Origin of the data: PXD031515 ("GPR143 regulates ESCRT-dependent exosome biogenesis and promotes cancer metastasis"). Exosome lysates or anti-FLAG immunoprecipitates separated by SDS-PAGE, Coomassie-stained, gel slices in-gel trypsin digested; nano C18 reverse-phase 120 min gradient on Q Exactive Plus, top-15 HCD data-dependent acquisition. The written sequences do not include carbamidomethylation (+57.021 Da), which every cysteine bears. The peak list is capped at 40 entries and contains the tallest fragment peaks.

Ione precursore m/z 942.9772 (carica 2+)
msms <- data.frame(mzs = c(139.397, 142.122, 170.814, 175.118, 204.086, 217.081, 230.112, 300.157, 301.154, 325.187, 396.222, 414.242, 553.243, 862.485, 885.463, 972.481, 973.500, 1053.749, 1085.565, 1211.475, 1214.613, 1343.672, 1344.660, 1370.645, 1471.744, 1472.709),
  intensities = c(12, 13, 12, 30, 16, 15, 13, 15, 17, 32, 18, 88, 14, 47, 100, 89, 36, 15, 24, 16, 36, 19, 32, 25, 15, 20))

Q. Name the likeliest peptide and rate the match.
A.
1. ITQAQEELSPCLTPAAR (prob. 99%)

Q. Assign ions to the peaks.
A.
175.12: y1
230.11: TQ internal
300.16: y3-17
301.15: TQA internal
325.19: b3-18
396.22: b4-18
414.24: b4
885.46: y8
972.48: y9
973.50: y9 isotope
1085.57: y10
1214.61: y11
1343.67: y12
1370.65: b12
1471.74: b13